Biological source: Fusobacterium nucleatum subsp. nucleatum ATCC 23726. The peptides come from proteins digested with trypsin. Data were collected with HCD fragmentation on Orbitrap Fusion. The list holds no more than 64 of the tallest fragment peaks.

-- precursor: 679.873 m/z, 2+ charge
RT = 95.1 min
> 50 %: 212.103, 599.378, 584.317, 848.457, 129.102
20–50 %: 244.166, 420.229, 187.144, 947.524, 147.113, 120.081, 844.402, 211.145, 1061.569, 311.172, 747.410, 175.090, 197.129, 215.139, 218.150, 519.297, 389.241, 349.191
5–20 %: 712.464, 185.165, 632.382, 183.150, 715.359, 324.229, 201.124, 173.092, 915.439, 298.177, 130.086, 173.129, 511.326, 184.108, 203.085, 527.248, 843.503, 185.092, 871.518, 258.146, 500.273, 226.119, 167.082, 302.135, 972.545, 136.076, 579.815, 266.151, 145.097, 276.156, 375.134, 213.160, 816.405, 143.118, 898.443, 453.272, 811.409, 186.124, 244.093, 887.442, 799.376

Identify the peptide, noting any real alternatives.
1. LSPNVTDIVAMAK (99%)

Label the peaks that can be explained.
129.102 = y(1)-H2O, 130.086 = y(1)-NH3, 147.113 = y(1), 173.129 = a(2), 201.124 = b(2), 218.150 = y(2), 298.177 = b(3), 311.172 = int(PNV), 349.191 = y(3), 420.229 = y(4), 519.297 = y(5), 527.248 = int(PNVTD), 579.815 = y(11) 2+, 632.382 = y(6), 747.410 = y(7), 848.457 = y(8), 947.524 = y(9), 1061.569 = y(10)

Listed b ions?
b2 and b3.

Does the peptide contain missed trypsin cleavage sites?
No missed cleavages.

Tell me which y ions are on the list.
y1, y2, y3, y4, y5, y6, y7, y8, y9, y10 and y11.